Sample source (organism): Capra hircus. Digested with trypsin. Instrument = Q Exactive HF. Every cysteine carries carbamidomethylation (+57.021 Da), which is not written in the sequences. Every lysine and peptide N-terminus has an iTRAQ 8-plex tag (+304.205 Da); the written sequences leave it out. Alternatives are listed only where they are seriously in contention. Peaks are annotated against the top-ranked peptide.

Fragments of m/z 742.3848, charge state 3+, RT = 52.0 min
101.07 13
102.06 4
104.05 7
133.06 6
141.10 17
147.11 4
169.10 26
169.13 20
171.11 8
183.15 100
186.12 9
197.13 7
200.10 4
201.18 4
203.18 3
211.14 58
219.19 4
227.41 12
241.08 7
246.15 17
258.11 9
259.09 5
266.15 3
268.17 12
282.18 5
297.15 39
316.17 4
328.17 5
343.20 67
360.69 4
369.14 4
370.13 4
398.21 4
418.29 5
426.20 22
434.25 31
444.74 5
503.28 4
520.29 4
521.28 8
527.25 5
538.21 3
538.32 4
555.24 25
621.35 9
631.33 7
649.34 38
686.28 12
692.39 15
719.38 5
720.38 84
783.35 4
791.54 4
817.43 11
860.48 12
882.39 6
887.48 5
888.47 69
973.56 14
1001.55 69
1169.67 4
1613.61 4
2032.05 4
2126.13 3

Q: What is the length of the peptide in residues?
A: Residue count: 19.

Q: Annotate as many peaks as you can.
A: imm. Q 101.07 | imm. E 102.06 | imm. M 104.05 | y2 133.06 | internal AP-CO 141.10 | internal AP 169.10 | internal PV-CO 169.13 | internal LG 171.11 | internal LP-CO 183.15 | internal PV 197.13 | internal QA 200.10 | internal LP 211.14 | internal EE-H2O 241.08 | y3 246.15 | internal QE 258.11 | internal EE 259.09 | internal PLG 268.17 | internal PAL 282.18 | internal QAP 297.15 | internal MPV 328.17 | y4 343.20 | internal PAQE 426.20 | b1 434.25 | b2-H2O 503.28 | b2 521.28 | internal PAQEE 555.24 | a3 621.35 | b3-H2O 631.33 | b3 649.34 | internal PAQEEM 686.28 | a4 692.39 | b4 720.38 | b5 817.43 | a6 860.48 | b6 888.47 | a7 973.56 | b7 1001.55

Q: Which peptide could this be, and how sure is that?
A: ESQAPALPAQEEMPVPLGG
Match probability: 0.99

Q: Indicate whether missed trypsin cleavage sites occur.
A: No missed sites.

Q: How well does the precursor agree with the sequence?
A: Against the calculated m/z of 742.3857, the error is -1.2 ppm.

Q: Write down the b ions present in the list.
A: b1, b2, b3, b4, b5, b6 and b7.

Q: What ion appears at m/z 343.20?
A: That peak, m/z 343.20, is y4: the last 4 residues (PLGG), charge 1+.